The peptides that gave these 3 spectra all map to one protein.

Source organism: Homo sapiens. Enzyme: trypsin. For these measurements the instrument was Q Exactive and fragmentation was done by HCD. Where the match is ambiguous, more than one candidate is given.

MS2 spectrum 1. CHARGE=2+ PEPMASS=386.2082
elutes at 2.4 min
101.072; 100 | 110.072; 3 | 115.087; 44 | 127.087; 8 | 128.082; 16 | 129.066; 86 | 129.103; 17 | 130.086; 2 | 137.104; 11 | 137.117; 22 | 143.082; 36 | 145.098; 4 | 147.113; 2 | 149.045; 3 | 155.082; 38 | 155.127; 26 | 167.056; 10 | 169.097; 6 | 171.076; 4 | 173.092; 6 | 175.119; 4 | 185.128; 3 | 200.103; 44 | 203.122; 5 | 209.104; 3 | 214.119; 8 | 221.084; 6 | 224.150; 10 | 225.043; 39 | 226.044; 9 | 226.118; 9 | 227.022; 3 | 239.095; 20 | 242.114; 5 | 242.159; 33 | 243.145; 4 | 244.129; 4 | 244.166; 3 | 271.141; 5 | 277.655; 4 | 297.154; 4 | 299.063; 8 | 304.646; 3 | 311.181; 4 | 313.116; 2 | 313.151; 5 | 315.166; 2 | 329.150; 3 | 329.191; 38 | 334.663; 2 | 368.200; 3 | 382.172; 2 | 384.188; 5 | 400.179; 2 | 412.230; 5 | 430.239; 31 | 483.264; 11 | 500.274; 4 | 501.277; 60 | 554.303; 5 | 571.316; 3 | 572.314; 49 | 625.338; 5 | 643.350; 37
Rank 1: GAAAATSSK(+8) (confident)
Assignments:
- a2+, 101.07
- internal AA-CO, 115.09
- b2+, 129.07
- y1-H2O+, 137.12
- internal AA, 143.08
- internal AT-CO, 145.10
- internal AT-H2O, 155.08
- y1+, 155.13
- internal AT, 173.09
- b3+, 200.10
- internal AAA, 214.12
- y2-H2O+, 224.15
- internal AAT-H2O, 226.12
- y2+, 242.16
- a4+, 243.15
- internal AAT, 244.13
- b4+, 271.14
- y6-H2O++, 277.66
- y3-H2O+, 311.18
- internal AAAT, 315.17
- y3+, 329.19
- y4-H2O+, 412.23
- y4+, 430.24
- y5-H2O+, 483.26
- y5+, 501.28
- y6-H2O+, 554.30
- y6+, 572.31
- y7-H2O+, 625.34
- y7+, 643.35

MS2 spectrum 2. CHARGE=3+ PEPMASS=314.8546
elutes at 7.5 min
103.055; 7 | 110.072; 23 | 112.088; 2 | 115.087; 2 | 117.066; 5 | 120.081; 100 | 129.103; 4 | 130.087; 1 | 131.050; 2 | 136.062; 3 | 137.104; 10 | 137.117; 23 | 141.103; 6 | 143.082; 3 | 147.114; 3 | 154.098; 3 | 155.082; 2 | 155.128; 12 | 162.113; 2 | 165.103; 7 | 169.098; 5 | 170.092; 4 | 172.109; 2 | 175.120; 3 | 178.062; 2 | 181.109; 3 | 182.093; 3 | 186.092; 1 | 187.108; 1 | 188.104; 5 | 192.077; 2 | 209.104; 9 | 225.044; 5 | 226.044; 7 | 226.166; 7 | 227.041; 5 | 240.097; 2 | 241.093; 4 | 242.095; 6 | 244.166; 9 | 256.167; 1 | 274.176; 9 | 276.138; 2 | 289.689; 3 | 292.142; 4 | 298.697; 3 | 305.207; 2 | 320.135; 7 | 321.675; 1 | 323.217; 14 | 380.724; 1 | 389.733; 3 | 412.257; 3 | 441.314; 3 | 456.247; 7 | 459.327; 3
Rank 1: FQAHK(+8)PAK(+8) (confident)
Assignments:
- imm(H), 110.07
- imm(F), 120.08
- y1-H2O+, 137.12
- internal PA-CO, 141.10
- y1+, 155.13
- y3++, 162.11
- internal PA, 169.10
- internal AH-CO, 181.11
- internal AH, 209.10
- y2+, 226.17
- internal HK(+8), 274.18
- b2+, 276.14
- y5++, 298.70
- y3-H2O+, 305.21
- y3+, 323.22
- y7-NH3++, 389.73
- y4-H2O+, 441.31
- y4+, 459.33

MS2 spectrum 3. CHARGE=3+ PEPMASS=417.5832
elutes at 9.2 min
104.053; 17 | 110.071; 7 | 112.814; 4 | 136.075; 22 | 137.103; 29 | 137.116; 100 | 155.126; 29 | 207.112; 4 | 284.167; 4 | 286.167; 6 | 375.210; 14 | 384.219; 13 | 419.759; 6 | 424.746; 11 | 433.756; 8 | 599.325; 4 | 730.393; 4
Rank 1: K(+8)K(+8)IEHDVVMK(+8) (confident)
Assignments:
- imm(M), 104.05
- imm(H), 110.07
- b2++, 137.12
- y1+, 155.13
- y2+, 286.17
- b6-H2O++, 375.21
- b6++, 384.22
- b7-H2O++, 424.75
- b7++, 433.76
- y5+, 599.33

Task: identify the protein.
Leydig cell tumor 10 kDa protein homolog (C19orf53, Q9UNZ5).

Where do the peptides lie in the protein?
FQAHKPAK (8-15), KKIEHDVVMK (59-68), GAAAATSSK (88-96).

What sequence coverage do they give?
Coverage: 27 of 99 residues, 27%.